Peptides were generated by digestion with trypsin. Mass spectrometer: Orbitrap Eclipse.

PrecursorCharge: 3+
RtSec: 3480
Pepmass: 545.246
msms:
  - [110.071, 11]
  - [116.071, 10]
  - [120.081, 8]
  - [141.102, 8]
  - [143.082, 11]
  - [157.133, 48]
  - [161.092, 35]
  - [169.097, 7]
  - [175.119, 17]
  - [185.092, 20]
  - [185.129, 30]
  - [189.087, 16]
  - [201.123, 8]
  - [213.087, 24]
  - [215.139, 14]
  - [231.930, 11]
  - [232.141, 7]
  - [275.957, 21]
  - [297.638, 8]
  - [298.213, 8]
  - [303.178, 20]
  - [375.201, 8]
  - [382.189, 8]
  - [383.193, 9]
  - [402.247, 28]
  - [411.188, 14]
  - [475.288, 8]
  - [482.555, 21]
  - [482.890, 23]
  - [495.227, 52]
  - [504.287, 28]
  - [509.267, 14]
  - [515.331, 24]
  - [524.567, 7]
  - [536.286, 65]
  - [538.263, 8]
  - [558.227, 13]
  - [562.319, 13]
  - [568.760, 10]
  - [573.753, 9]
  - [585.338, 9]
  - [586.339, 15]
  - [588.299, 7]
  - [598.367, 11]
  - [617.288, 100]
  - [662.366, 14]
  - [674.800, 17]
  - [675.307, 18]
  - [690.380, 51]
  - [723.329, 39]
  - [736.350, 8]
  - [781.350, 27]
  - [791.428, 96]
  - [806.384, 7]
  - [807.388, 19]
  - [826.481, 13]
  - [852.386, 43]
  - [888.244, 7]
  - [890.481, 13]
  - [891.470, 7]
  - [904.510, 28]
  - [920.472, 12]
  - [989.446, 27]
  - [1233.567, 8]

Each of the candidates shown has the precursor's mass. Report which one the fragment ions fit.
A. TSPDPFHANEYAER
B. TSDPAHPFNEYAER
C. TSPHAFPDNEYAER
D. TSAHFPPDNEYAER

A; TSPDPFHANEYAER. Counting the matched b and y ions gives 13 for A, 8 for B, 7 for C and 6 for D.

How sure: confident
Peaks accounted for:
175.119,y1+ +R
375.201,y3+ +AE
538.263,y4+ +Y
781.350,y6+ +NE
852.386,y7+ +A
989.446,y8+ +H
495.227,y8++
568.760,y9++ +F
1233.567,y10+ +P
617.288,y10++
674.800,y11++ +D
723.329,y12++ +P
482.555,y12+++
189.087,b2+ +TS
161.092,a2+
382.189,internal PFH
110.071,immonium H
120.081,immonium F
482.890,y12+++ 13C
675.307,y11++ 13C